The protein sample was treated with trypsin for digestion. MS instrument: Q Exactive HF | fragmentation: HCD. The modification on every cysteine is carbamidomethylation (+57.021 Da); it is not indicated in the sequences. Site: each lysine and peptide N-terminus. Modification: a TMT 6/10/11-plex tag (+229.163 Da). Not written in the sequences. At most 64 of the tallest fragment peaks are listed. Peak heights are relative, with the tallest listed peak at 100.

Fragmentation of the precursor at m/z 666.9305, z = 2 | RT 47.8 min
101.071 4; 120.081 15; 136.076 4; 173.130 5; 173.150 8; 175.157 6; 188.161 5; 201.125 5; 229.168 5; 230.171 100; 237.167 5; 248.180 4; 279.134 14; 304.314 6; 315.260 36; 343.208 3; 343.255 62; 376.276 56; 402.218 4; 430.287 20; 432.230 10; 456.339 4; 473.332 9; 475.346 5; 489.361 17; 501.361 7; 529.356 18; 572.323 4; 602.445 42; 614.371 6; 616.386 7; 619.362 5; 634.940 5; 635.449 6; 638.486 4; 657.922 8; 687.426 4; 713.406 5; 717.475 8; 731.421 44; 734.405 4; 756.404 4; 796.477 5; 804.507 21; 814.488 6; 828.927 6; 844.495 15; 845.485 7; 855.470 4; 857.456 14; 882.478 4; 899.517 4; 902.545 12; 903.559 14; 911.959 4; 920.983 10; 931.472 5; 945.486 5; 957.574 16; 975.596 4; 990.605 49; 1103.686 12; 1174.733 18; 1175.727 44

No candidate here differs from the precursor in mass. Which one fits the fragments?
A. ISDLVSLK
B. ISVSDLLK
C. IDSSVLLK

B. Matched b and y ion counts: 8 for A, 13 for B and 8 for C.

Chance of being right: 99%
Labelled peaks:
m/z 376.276: y1
m/z 489.361: y2
m/z 602.445: y3
m/z 717.475: y4
m/z 804.507: y5
m/z 990.605: y7
m/z 343.255: b1
m/z 430.287: b2
m/z 529.356: b3
m/z 616.386: b4
m/z 731.421: b5
m/z 844.495: b6
m/z 957.574: b7
m/z 713.406: b5-18
m/z 315.260: a1
m/z 501.361: a3
m/z 657.922: prec-18^2+
m/z 230.171: cleaved tag